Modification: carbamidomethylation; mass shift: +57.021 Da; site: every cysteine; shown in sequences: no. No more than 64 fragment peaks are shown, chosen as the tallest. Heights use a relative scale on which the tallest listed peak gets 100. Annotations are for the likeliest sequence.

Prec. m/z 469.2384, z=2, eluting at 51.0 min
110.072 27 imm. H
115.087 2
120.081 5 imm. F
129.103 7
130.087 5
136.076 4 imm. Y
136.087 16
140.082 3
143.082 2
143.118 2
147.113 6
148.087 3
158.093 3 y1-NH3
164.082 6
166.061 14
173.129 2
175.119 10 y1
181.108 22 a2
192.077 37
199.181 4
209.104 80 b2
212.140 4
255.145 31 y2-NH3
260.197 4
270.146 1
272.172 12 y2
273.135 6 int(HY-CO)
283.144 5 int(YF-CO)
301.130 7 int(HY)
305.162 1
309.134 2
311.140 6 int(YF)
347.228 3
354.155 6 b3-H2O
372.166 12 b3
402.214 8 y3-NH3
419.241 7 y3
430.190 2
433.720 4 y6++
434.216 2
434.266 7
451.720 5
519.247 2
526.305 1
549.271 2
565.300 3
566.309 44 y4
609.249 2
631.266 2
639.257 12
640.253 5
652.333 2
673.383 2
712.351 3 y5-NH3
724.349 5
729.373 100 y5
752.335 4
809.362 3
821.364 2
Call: AHYFFPR (99%)
Mods: none | Monoisotopic mass: 936.4606 Da | Precursor mass error: +1.7 ppm | Share of listed intensity explained: 69% | Cleavages seen: 6 of 6 | Source protein: AP-3 complex subunit beta-1 (AP3B1, O00203) | Residues: 884-890 | Protein's organism: Homo sapiens

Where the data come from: Sample: Homo sapiens. Fragmentation | HCD.